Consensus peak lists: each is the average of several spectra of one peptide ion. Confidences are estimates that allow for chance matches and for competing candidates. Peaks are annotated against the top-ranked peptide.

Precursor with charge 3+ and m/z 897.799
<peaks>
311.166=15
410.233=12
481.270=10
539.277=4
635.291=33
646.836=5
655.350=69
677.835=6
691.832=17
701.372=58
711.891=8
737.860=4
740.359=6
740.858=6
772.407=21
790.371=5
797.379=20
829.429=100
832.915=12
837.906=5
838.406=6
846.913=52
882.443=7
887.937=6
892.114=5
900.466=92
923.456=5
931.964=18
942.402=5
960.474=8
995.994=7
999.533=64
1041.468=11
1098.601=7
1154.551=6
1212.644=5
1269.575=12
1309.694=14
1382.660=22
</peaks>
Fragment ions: y9 829.429 | y10 900.466 | y14 2+ 655.350 | y11 999.533 | y7 701.372 | b15 2+ 846.913 | b11 2+ 635.291 | b12 1382.660 | y8 772.407 | b14 2+ 797.379 | b17 2+ 931.964 | b12 2+ 691.832 | internal PNV 311.166 | y14 1309.694 | b11 1269.575 | internal PNVV 410.233 | b9 1041.468 | internal PNVVA 481.270 | y15 2+ 711.891 | b18 2+ 960.474 | y12 1098.601 | b19 2+ 995.994 | b10 1154.551 | b15-NH3 2+ 838.406 | b13 2+ iso1 740.858 | b16-NH3 2+ 887.937 | b13 2+ 740.359 | y13 1212.644 | precursor-NH3 3+ 892.114 | y14-NH3 2+ 646.836 | b17-NH3 2+ 923.456 | b15-H2O 2+ 837.906 | b8 942.402
Possible sequences: {"AFPHLEC[Carbamidomethyl]SVLDLPNVVAGAPADTAVK": "90%"}
Modifications: carbamidomethylation on C7; Molecular formula: C120H191N31O37S; Calculated monoisotopic mass: 2690.3738 Da; Intensity explained: 95%; Cleavages seen: 12 of 25; Stretches of unproven order: A1-S8, P20-K26

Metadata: The sample derives from Zea mays. The peptide ions were fragmented by CID.